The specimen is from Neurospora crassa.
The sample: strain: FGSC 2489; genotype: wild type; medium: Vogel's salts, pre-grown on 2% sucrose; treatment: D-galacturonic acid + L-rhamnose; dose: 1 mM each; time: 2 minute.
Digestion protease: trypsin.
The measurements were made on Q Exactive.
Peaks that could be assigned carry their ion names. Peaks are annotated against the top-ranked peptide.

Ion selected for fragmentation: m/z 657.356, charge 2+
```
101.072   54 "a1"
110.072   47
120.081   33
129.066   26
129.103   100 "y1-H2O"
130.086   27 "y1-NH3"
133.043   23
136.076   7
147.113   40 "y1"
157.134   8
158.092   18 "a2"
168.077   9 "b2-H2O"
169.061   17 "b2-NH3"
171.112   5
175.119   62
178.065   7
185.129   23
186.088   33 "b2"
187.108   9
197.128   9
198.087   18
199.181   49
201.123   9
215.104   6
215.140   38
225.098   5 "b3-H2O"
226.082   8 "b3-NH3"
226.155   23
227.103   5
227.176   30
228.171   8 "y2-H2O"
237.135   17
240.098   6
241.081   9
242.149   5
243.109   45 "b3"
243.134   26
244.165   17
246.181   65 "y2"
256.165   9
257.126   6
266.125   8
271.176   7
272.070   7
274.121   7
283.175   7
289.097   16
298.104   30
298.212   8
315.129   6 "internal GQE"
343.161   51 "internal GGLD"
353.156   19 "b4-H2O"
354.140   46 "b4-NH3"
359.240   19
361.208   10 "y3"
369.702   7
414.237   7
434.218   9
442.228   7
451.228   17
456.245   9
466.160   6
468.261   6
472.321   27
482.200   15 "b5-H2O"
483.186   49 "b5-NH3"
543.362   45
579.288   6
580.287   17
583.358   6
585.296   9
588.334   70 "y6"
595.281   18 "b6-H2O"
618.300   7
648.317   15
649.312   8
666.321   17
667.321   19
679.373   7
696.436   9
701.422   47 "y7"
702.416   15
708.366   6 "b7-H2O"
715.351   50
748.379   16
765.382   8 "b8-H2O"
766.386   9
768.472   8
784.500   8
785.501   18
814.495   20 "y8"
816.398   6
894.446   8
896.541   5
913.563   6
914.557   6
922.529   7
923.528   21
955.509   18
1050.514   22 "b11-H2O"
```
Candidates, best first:
1) QGGQELIGGLDVK (prob. 99%)
Chemical formula: C56H96N16O20
Calculated mass: 1312.6987 Da
Explained intensity: 43%
Backbone bonds with an ion: 8 of 12
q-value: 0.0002
Organism: Neurospora crassa
Neutral mass: 1312.697 Da
Residues the ladder does not order: Q1-G2, Q4-E5, G8-L10